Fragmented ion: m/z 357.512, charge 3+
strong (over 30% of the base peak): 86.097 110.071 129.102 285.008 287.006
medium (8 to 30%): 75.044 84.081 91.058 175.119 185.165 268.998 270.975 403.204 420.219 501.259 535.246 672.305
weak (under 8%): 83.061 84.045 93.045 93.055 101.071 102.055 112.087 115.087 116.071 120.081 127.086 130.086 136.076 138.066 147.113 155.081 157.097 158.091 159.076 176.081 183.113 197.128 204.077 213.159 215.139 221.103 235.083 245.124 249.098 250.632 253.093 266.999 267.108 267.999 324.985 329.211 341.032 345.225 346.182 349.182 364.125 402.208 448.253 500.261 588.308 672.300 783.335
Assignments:
a2	129.10
immonium H	110.07
immonium L/I	86.10
y5	535.25
y4	420.22
y6	672.31
internal-VL-CO	185.17
y1	175.12
b2	157.10
internal-EH-H2O	249.10
internal-HD	253.09
immonium E-H2O	84.05
y7-H2O	783.34
y3	349.18
y1-NH3	158.09
immonium R-NH3	112.09
immonium E	102.06
y2-NH3	245.12
internal-VL	213.16
y4-H2O	402.21
internal-EH	267.11
internal-AS	159.08
Matches:
* GVLEHDASSR [99%]
Molecular formula: C43H71N15O17
Monoisotopic mass: 1069.5152 Da
Explained intensity: 48%
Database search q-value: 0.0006
Source protein: GTP cyclohydrolase 1 (folE, A0A0B6AX44)
Location: 170-179
Taxon: Priestia megaterium
Order taken from the database: G1-V2, L3-E4

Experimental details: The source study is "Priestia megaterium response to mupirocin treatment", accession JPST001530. Species: Priestia megaterium NBRC 15308 = ATCC 14581. Recorded for this sample: strain: NBRC 15308 (ATCC 14581). Digestion: trypsin. The peptides were measured on Q Exactive.